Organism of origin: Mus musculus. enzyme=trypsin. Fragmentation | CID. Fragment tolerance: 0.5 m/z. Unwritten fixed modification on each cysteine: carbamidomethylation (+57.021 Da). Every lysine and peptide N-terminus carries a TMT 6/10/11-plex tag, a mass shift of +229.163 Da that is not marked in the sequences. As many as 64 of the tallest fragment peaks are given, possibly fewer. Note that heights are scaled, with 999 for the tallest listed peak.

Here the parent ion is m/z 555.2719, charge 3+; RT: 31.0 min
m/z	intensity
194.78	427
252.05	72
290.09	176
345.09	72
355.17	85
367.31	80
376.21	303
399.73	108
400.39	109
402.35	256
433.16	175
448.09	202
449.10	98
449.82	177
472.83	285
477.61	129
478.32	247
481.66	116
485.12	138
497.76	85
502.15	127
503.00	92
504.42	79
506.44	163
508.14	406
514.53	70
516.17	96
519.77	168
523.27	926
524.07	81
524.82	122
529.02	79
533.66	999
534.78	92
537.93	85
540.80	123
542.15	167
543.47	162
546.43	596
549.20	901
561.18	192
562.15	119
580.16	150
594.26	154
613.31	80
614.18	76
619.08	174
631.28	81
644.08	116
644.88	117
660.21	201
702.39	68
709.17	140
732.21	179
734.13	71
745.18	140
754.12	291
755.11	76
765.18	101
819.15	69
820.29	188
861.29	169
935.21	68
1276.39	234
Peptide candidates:
#1 DGCGLETAAGN(deam)GRR: 0.95
Modifications: deamidation on N11
Formula: C62[13C]4H111N22[15N]O25S
Error: -0.5 ppm
Bonds covered: 9 of 13
Source protein: Prefoldin subunit 3 (Vbp1, P61759)
Location: 6-19
Taxon: Mus musculus
Residues whose order the peaks leave open: G2-G4, A9-G10, G12-R13
Fragment matches: [(194.78, "y3++"), (252.05, "y4++"), (345.09, "b1"), (402.35, "y8++"), (472.83, "b7-H2O++"), (481.66, "b7++"), (485.12, "y4-H2O"), (508.14, "b8-H2O++"), (523.27, "y10++"), (542.15, "y5-H2O"), (549.20, "precursor-H2O+++"), (613.31, "y6-H2O"), (619.08, "b4"), (631.28, "y6"), (660.21, "y13++"), (702.39, "y7"), (732.21, "b5"), (745.18, "b13++"), (861.29, "b6"), (1276.39, "b11")]